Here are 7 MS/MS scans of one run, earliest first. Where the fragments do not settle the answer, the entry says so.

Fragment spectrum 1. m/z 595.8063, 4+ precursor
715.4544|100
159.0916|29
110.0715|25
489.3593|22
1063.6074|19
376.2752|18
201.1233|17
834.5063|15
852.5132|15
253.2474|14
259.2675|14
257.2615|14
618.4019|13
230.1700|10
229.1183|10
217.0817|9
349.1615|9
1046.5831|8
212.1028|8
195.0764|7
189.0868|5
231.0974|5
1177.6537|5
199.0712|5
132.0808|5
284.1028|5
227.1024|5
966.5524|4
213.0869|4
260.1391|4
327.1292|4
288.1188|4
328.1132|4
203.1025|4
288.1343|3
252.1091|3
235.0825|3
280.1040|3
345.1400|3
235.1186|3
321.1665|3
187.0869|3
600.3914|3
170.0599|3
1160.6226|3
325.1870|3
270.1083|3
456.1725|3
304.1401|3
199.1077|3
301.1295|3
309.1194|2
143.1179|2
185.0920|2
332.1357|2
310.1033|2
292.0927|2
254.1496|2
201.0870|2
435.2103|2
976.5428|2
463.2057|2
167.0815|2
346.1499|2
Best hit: VESEAGLTETWNPNHPELK[+229.1629] [0.99]
Peak labels:
715.4544|100 = y(4)
159.0916|29 = imm(W)
110.0715|25 = imm(H)
489.3593|22 = y(2)
1063.6074|19 = y(7)
376.2752|18 = y(1)
201.1233|17 = a(2)
834.5063|15 = y(5)-H2O
852.5132|15 = y(5)
253.2474|14 = unknown
259.2675|14 = unknown
257.2615|14 = unknown
618.4019|13 = y(3)
230.1700|10 = intact tag
229.1183|10 = b(2)
217.0817|9 = ES internal
349.1615|9 = PNH internal
1046.5831|8 = y(7)-NH3
212.1028|8 = NP internal
195.0764|7 = unknown
189.0868|5 = ES-CO internal
231.0974|5 = TE internal
1177.6537|5 = y(8)
199.0712|5 = ES-H2O internal
132.0808|5 = unknown
284.1028|5 = unknown
227.1024|5 = PE internal
966.5524|4 = y(6)
213.0869|4 = TE-H2O internal
260.1391|4 = TW-CO internal
327.1292|4 = unknown
288.1188|4 = SEA internal
328.1132|4 = unknown
203.1025|4 = TE-CO internal
288.1343|3 = TW internal
252.1091|3 = NH internal
235.0825|3 = unknown
280.1040|3 = unknown
345.1400|3 = SEAG internal
235.1186|3 = HP internal
321.1665|3 = unknown
187.0869|3 = unknown
600.3914|3 = y(3)-H2O
170.0599|3 = unknown
1160.6226|3 = y(8)-NH3
325.1870|3 = unknown
270.1083|3 = SEA-H2O internal
456.1725|3 = unknown
304.1401|3 = unknown
199.1077|3 = PE-CO internal
301.1295|3 = WN internal
309.1194|2 = unknown
143.1179|2 = unknown
185.0920|2 = unknown
332.1357|2 = unknown
310.1033|2 = unknown
292.0927|2 = unknown
254.1496|2 = unknown
201.0870|2 = EA internal
435.2103|2 = unknown
976.5428|2 = unknown
463.2057|2 = NPNH internal
167.0815|2 = unknown
346.1499|2 = unknown

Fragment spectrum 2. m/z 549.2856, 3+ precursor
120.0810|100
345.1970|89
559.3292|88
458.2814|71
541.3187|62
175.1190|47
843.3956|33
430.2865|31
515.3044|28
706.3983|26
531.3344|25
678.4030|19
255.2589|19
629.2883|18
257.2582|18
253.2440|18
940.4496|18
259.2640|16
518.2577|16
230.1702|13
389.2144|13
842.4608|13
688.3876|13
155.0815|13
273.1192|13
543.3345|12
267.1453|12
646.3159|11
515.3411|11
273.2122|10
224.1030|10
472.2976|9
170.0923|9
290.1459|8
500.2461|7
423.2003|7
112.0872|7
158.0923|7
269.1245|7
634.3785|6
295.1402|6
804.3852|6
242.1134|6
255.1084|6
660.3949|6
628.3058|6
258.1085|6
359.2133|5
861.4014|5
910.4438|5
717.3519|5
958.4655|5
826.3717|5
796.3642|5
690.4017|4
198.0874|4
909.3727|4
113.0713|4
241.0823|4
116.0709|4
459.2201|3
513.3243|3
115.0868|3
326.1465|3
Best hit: unassigned

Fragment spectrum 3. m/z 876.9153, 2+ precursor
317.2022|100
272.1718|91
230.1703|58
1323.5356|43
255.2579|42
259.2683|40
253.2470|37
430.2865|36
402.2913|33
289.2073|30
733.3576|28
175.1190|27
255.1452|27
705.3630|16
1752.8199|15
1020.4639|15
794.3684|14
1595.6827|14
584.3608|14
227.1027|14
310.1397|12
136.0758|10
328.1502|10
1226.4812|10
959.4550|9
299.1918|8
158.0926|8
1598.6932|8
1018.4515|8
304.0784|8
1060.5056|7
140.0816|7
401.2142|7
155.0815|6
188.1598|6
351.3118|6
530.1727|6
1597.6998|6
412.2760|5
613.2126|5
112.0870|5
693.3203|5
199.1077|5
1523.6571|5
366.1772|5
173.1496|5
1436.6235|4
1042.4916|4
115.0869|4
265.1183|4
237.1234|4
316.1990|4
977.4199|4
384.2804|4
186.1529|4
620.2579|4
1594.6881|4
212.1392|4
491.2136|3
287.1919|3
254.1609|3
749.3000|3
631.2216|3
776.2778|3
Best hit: [+229.1629]-SLPGC[+45.9877]PETYEEPR [0.90]
Peak labels:
317.2022|100 = b(1)
272.1718|91 = y(2)
230.1703|58 = intact tag
1323.5356|43 = y(11)
255.2579|42 = unknown
259.2683|40 = unknown
253.2470|37 = unknown
430.2865|36 = b(2)
402.2913|33 = a(2)
289.2073|30 = a(1)
733.3576|28 = b(5)
175.1190|27 = y(1)
255.1452|27 = y(2)-NH3
705.3630|16 = a(5)
1752.8199|15 = prec
1020.4639|15 = y(8)
794.3684|14 = y(6)
1595.6827|14 = unknown
584.3608|14 = b(4)
227.1027|14 = PE internal
310.1397|12 = PET-H2O internal
136.0758|10 = imm(Y)
328.1502|10 = PET internal
1226.4812|10 = y(10)
959.4550|9 = b(7)
299.1918|8 = unknown
158.0926|8 = y(1)-NH3
1598.6932|8 = unknown
1018.4515|8 = unknown
304.0784|8 = PGC[+45.9877] internal
1060.5056|7 = b(8)
140.0816|7 = unknown
401.2142|7 = y(3)
155.0815|6 = PG internal
188.1598|6 = unknown
351.3118|6 = unknown
530.1727|6 = PGC[+45.9877]PE internal
1597.6998|6 = unknown
412.2760|5 = b(2)-H2O
613.2126|5 = unknown
112.0870|5 = imm(R-NH3)
693.3203|5 = y(5)
199.1077|5 = PE-CO internal
1523.6571|5 = unknown
366.1772|5 = unknown
173.1496|5 = unknown
1436.6235|4 = y(12)
1042.4916|4 = b(8)-H2O
115.0869|4 = unknown
265.1183|4 = TY internal
237.1234|4 = TY-CO internal
316.1990|4 = unknown
977.4199|4 = unknown
384.2804|4 = unknown
186.1529|4 = unknown
620.2579|4 = PETYE internal
1594.6881|4 = unknown
212.1392|4 = unknown
491.2136|3 = PETY internal
287.1919|3 = unknown
254.1609|3 = y(2)-H2O
749.3000|3 = PETYEE internal
631.2216|3 = PGC[+45.9877]PET internal
776.2778|3 = unknown

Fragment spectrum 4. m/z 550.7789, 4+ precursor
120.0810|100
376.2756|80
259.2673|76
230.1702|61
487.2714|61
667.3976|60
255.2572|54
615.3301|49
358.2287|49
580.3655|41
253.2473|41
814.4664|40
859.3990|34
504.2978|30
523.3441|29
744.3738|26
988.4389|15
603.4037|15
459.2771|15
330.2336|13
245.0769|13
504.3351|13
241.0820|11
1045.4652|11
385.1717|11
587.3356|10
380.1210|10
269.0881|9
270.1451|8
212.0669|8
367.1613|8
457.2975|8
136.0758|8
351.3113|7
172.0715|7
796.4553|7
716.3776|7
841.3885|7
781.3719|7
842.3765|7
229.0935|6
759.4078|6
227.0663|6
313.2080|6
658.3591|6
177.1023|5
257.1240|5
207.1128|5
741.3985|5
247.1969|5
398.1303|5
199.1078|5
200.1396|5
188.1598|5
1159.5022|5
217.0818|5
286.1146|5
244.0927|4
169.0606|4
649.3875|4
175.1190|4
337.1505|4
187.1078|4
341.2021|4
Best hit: [+229.1629]-QEQEN[+0.9840]EGNNIFSGFK[+229.1629] [0.99]
Peak labels:
120.0810|100 = imm(F)
376.2756|80 = y(1)
259.2673|76 = unknown
230.1702|61 = intact tag
487.2714|61 = b(2)
667.3976|60 = y(4)
255.2572|54 = unknown
615.3301|49 = b(3)
358.2287|49 = b(1)
580.3655|41 = y(3)
253.2473|41 = unknown
814.4664|40 = y(5)
859.3990|34 = b(5)
504.2978|30 = unknown
523.3441|29 = y(2)
744.3738|26 = b(4)
988.4389|15 = b(6)
603.4037|15 = unknown
459.2771|15 = a(2)
330.2336|13 = a(1)
245.0769|13 = EN[+0.9840] internal
504.3351|13 = unknown
241.0820|11 = unknown
1045.4652|11 = b(7)
385.1717|11 = unknown
587.3356|10 = a(3)
380.1210|10 = unknown
269.0881|9 = unknown
270.1451|8 = unknown
212.0669|8 = unknown
367.1613|8 = unknown
457.2975|8 = unknown
136.0758|8 = unknown
351.3113|7 = unknown
172.0715|7 = GN internal
796.4553|7 = y(5)-H2O
716.3776|7 = a(4)
841.3885|7 = b(5)-H2O
781.3719|7 = unknown
842.3765|7 = b(5)-NH3
229.0935|6 = NN internal
759.4078|6 = unknown
227.0663|6 = EN[+0.9840]-H2O internal
313.2080|6 = unknown
658.3591|6 = unknown
177.1023|5 = unknown
257.1240|5 = unknown
207.1128|5 = unknown
741.3985|5 = unknown
247.1969|5 = unknown
398.1303|5 = unknown
199.1078|5 = unknown
200.1396|5 = unknown
188.1598|5 = unknown
1159.5022|5 = b(8)
217.0818|5 = EN[+0.9840]-CO internal
286.1146|5 = GNN internal
244.0927|4 = unknown
169.0606|4 = unknown
649.3875|4 = y(4)-H2O
175.1190|4 = unknown
337.1505|4 = unknown
187.1078|4 = unknown
341.2021|4 = unknown

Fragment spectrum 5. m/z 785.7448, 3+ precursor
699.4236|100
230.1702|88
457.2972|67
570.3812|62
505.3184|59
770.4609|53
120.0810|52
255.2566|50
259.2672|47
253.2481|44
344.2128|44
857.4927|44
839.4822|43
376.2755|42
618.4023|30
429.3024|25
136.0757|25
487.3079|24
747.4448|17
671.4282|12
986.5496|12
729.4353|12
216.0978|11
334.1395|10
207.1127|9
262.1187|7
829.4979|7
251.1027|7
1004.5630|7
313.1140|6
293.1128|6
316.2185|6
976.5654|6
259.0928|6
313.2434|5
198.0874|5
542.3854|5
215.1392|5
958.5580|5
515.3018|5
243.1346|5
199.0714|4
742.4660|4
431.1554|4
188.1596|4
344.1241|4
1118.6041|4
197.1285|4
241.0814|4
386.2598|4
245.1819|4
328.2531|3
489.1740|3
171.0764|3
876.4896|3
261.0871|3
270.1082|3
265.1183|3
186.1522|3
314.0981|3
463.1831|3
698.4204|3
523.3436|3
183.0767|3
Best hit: unidentified

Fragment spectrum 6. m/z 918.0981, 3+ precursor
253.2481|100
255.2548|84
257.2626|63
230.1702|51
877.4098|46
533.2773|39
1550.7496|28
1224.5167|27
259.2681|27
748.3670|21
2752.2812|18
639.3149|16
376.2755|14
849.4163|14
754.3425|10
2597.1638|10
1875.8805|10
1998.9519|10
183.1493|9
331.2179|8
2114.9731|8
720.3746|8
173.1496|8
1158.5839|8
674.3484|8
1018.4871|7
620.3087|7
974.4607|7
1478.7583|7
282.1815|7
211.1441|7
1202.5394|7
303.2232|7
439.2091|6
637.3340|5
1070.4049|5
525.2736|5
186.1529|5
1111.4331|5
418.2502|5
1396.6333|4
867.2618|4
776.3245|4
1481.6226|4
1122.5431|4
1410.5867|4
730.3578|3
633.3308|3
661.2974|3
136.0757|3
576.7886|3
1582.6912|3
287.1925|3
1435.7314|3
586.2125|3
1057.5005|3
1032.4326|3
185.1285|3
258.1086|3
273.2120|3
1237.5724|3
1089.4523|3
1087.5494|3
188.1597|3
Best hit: [+229.1629]-TSDSQEPLAIAADIGYDDNC[+45.9877]K[+229.1629] with a sodium ion in place of a proton (+21.982 Da); the site is not settled [0.40]; or something else [0.60]
Peak labels:
253.2481|100 = unknown
255.2548|84 = unknown
257.2626|63 = unknown
230.1702|51 = intact tag
877.4098|46 = b(6)
533.2773|39 = b(3)
1550.7496|28 = b(13)
1224.5167|27 = unknown
259.2681|27 = unknown
748.3670|21 = b(5)
2752.2812|18 = prec
639.3149|16 = y(3)
376.2755|14 = y(1)
849.4163|14 = a(6)
754.3425|10 = y(4)
2597.1638|10 = unknown
1875.8805|10 = y(15)
1998.9519|10 = b(17)
183.1493|9 = unknown
331.2179|8 = b(1)
2114.9731|8 = y(17)-H2O
720.3746|8 = a(5)
173.1496|8 = unknown
1158.5839|8 = b(9)
674.3484|8 = unknown
1018.4871|7 = unknown
620.3087|7 = b(4)
974.4607|7 = b(7)
1478.7583|7 = unknown
282.1815|7 = PLA internal
211.1441|7 = unknown
1202.5394|7 = y(8)
303.2232|7 = a(1)
439.2091|6 = unknown
637.3340|5 = unknown
1070.4049|5 = unknown
525.2736|5 = y(2)
186.1529|5 = unknown
1111.4331|5 = unknown
418.2502|5 = b(2)
1396.6333|4 = unknown
867.2618|4 = unknown
776.3245|4 = unknown
1481.6226|4 = y(11)
1122.5431|4 = unknown
1410.5867|4 = y(10)
730.3578|3 = b(5)-H2O
633.3308|3 = unknown
661.2974|3 = unknown
136.0757|3 = imm(Y)
576.7886|3 = unknown
1582.6912|3 = unknown
287.1925|3 = unknown
1435.7314|3 = unknown
586.2125|3 = unknown
1057.5005|3 = unknown
1032.4326|3 = y(6)
185.1285|3 = unknown
258.1086|3 = unknown
273.2120|3 = unknown
1237.5724|3 = unknown
1089.4523|3 = y(7)
1087.5494|3 = b(8)
188.1597|3 = unknown

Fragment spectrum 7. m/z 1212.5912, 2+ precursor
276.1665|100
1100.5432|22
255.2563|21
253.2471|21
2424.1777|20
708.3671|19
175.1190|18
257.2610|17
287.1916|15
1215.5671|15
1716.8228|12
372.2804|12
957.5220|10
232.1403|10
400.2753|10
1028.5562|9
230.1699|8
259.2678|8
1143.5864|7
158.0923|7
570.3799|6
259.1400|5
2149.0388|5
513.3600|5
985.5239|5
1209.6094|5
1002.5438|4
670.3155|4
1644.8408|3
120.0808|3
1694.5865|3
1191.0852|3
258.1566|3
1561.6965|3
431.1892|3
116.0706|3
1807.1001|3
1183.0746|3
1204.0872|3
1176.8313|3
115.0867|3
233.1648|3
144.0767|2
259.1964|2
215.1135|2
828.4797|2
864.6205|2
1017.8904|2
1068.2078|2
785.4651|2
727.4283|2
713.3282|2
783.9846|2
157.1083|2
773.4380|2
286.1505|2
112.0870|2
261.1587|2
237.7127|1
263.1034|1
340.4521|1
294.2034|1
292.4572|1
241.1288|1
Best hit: [+229.1629]-GILGYTEDDVVSTDFIGDTR, carrying a sodium ion in place of a proton (+21.982 Da) at an undetermined site [0.90]
Peak labels:
276.1665|100 = y(2)
1100.5432|22 = b(8)
255.2563|21 = unknown
253.2471|21 = unknown
2424.1777|20 = prec
708.3671|19 = y(6)
175.1190|18 = y(1)
257.2610|17 = unknown
287.1916|15 = b(1)
1215.5671|15 = b(9)
1716.8228|12 = b(14)
372.2804|12 = a(2)
957.5220|10 = a(7)
232.1403|10 = unknown
400.2753|10 = b(2)
1028.5562|9 = unknown
230.1699|8 = intact tag
259.2678|8 = unknown
1143.5864|7 = unknown
158.0923|7 = y(1)-NH3
570.3799|6 = b(4)
259.1400|5 = y(2)-NH3
2149.0388|5 = unknown
513.3600|5 = b(3)
985.5239|5 = b(7)
1209.6094|5 = y(11)
1002.5438|4 = unknown
670.3155|4 = unknown
1644.8408|3 = unknown
120.0808|3 = imm(F)
1694.5865|3 = unknown
1191.0852|3 = unknown
258.1566|3 = y(2)-H2O
1561.6965|3 = unknown
431.1892|3 = y(4)-NH3
116.0706|3 = unknown
1807.1001|3 = unknown
1183.0746|3 = unknown
1204.0872|3 = prec-NH3 2+
1176.8313|3 = unknown
115.0867|3 = unknown
233.1648|3 = FI-CO internal
144.0767|2 = unknown
259.1964|2 = a(1)
215.1135|2 = unknown
828.4797|2 = unknown
864.6205|2 = unknown
1017.8904|2 = unknown
1068.2078|2 = unknown
785.4651|2 = unknown
727.4283|2 = unknown
713.3282|2 = unknown
783.9846|2 = unknown
157.1083|2 = y(1)-H2O
773.4380|2 = unknown
286.1505|2 = unknown
112.0870|2 = imm(R-NH3)
261.1587|2 = FI internal
237.7127|1 = unknown
263.1034|1 = DF internal
340.4521|1 = unknown
294.2034|1 = unknown
292.4572|1 = unknown
241.1288|1 = unknown

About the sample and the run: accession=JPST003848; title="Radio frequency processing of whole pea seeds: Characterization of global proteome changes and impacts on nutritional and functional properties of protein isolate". Biological source: Lathyrus oleraceus subsp. oleraceus. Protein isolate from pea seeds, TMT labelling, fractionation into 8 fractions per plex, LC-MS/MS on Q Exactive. Experimental condition: material: seed protein isolate. Protein cleavage by trypsin. Instrument: Q Exactive.